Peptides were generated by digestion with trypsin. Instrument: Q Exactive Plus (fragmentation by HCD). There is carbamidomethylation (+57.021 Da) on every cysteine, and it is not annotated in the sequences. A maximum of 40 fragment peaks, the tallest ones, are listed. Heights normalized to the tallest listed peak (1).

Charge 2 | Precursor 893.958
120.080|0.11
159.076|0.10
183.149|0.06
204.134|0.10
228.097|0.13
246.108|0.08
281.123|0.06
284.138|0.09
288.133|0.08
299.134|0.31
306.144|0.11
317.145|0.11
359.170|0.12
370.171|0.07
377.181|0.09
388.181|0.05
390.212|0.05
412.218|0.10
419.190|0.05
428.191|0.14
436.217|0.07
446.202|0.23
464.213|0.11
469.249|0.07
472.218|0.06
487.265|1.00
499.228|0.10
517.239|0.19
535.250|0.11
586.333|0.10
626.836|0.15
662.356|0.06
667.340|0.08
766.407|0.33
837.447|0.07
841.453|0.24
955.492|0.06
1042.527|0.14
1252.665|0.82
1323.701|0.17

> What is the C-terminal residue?
Residue: lysine (K).

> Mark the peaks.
[(120.080, "imm(F)"), (159.076, "b(2)"), (204.134, "y(2)"), (228.097, "b(3)-H2O"), (246.108, "b(3)"), (284.138, "int. PW"), (288.133, "int. SAF-H2O"), (299.134, "b(4)-H2O"), (306.144, "int. SAF"), (317.145, "b(4)"), (370.171, "int. NPSA"), (377.181, "int. ASAF"), (390.212, "y(3)"), (412.218, "int. PISN"), (436.217, "a(5)"), (446.202, "b(5)-H2O"), (464.213, "b(5)"), (469.249, "y(9)-H2O++"), (487.265, "y(4)"), (517.239, "b(6)-H2O"), (535.250, "b(6)"), (586.333, "y(5)"), (626.836, "y(12)++"), (662.356, "y(13)++"), (841.453, "y(8)"), (955.492, "y(9)"), (1042.527, "y(10)"), (1252.665, "y(12)"), (1323.701, "y(13)")]

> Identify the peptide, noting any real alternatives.
SASAFAPISNPSAVPWGK, 0.99

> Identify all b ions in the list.
b2, b3, b4, b5 and b6.

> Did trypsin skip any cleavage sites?
No missed sites.